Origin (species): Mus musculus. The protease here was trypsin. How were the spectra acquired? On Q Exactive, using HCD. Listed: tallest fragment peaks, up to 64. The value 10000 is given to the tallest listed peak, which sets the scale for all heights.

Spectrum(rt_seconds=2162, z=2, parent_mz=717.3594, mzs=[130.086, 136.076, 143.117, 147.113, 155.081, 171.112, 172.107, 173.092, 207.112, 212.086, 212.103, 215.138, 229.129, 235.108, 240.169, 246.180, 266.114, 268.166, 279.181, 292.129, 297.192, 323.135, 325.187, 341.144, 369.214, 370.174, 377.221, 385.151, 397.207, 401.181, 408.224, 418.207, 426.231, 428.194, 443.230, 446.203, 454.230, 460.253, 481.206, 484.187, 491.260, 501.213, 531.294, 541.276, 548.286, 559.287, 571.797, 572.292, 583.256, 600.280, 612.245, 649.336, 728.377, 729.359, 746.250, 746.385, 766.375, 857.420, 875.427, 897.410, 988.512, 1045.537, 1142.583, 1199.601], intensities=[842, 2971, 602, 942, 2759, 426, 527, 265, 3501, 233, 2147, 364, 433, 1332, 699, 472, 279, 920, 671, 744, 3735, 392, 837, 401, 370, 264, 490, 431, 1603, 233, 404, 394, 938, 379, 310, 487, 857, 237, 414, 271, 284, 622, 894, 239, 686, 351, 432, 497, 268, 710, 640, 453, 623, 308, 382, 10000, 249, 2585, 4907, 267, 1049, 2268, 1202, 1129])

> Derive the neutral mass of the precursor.
1432.704 Da, the result of (m/z minus 1.00728) times 2.

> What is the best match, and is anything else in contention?
AYGPGIEPTGNMVK (confidence 0.99)

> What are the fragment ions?
| m/z | ion |
|---|---|
| 147.113 | y1 |
| 246.180 | y2 |
| 377.221 | y3 |
| 491.260 | y4 |
| 548.286 | y5 |
| 649.336 | y6 |
| 746.385 | y7 |
| 875.427 | y8 |
| 988.512 | y9 |
| 1045.537 | y10 |
| 1142.583 | y11 |
| 571.797 | y11++ |
| 1199.601 | y12 |
| 235.108 | b2 |
| 292.129 | b3 |
| 446.203 | b5 |
| 559.287 | b6 |
| 130.086 | y1-NH3 |
| 728.377 | y7-H2O |
| 729.359 | y7-NH3 |
| 857.420 | y8-H2O |
| 428.194 | b5-H2O |
| 541.276 | b6-H2O |
| 207.112 | a2 |
| 418.207 | a5 |
| 531.294 | a6 |
| 143.117 | int. GI-CO |
| 155.081 | int. GP |
| 171.112 | int. GI |
| 212.103 | int. GPG |
| 268.166 | int. PGI |
| 325.187 | int. GPGI |
| 370.174 | int. PTGN |
| 397.207 | int. PGIE |
| 501.213 | int. PTGNM |
| 600.280 | int. PTGNMV |
| 136.076 | immonium Y |

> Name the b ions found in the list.
b2, b3, b5 and b6.

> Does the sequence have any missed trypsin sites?
Zero.

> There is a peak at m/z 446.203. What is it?
That peak, m/z 446.203, is b5: the first 5 residues (AYGPG), charge 1+.